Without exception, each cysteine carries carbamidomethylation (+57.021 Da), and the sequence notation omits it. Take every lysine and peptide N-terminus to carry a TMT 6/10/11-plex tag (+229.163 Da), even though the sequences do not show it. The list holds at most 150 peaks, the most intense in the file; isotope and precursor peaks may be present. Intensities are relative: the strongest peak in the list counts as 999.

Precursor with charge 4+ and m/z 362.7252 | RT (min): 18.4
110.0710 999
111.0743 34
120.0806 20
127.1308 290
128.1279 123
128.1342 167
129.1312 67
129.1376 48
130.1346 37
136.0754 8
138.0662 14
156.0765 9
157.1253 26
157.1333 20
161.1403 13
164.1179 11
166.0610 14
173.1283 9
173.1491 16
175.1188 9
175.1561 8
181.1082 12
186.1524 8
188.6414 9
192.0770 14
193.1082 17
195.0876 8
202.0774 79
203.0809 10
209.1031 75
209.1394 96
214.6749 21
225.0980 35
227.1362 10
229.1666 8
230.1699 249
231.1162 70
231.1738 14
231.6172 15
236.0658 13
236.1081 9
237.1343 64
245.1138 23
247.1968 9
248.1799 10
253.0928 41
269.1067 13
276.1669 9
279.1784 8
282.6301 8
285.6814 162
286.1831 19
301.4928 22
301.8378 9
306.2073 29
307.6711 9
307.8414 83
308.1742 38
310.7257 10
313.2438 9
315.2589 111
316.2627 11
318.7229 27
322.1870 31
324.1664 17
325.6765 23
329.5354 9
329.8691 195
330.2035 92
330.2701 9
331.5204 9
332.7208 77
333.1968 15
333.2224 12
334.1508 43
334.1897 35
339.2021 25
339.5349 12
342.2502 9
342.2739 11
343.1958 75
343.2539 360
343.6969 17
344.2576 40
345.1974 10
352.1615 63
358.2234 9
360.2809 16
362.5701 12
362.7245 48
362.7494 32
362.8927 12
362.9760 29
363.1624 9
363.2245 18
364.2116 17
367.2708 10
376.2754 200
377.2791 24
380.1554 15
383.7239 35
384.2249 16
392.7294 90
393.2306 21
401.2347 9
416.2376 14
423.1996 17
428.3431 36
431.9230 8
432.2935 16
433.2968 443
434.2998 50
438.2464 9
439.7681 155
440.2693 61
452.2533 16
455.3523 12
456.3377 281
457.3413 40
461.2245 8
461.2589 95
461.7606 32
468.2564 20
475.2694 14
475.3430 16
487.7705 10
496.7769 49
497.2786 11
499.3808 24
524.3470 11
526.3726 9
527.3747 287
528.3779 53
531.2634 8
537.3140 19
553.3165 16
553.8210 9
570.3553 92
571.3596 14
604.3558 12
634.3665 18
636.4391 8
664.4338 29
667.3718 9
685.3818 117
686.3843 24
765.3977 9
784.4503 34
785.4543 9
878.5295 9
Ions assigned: 110.07: immonium H, 433.30: y2, 343.25: b1, 127.13: reporter, 527.37: b3, 456.34: b2, 230.17: whole tag, 376.28: y1, 128.13: reporter, 285.68: y3^2, 439.77: b6^2, 128.13: reporter, 685.38: y4, 315.26: a1, 209.14: int(HV-28), 461.26: y6^2, 570.36: y3, 392.73: y5^2, 307.84: y6^3, 332.72: b4^2, 209.10: int(AH), 343.20: y4^2, 129.13: reporter, 237.13: int(HV), 352.16: int(HVD), 440.27: b6^2+i, 528.38: b3+i, 434.30: y2+i, 496.78: y7^2, 362.72: prec^4, 129.14: reporter, 253.09: int(DH), 457.34: b2+i, 344.26: b1+i, 308.17: int(AHV), 130.13: reporter, 428.34: a2, 334.19: y4-18^2, 225.10: int(DH-28), 383.72: y5-18^2, 111.07: immonium H+i, 784.45: y5, 461.76: y6^2+i, 322.19: int(IAH), 664.43: b4, 362.98: prec^4+i, 339.20: b7^3, 499.38: a3, 377.28: y1+i, 686.38: y4+i, 393.23: y5^2+i, 286.18: y3^2+i, 363.22: prec^4+2i, 423.20: int(AHVD), 343.70: y4^2+i, 553.32: y8^2, 384.22: y5-18^2+i, 452.25: y6-18^2, 231.17: whole tag+i, 571.36: y3+i, 181.11: int(AH-28), 333.22: b4^2+i, 339.53: b7^3+i, 316.26: a1+i, 497.28: y7^2+i, 487.77: y7-18^2, 553.82: y8^2+i, 188.64: y1^2, 667.37: y4-18, 878.53: b6, 331.52: y7^3, 358.22: prec-18^4, 785.45: y5+i, 195.09: int(HG), 636.44: a4
Matches:
1) IIAHVDHGK, secure, 99%
Molecular formula: C60[13C]8H112N16[15N]2O16; Mass error: +0.3 ppm; Matched intensity: 81%; Cleavages seen: 8 of 8

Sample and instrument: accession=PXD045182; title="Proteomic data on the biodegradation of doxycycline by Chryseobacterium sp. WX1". Taxonomy: Chryseobacterium sp. P567. Recorded for this sample: strain: WX1; material: cells; time: 24 h; medium: doxycycline degradation medium. The peptides result from digestion with trypsin. These are HCD spectra acquired on Orbitrap Exploris 480.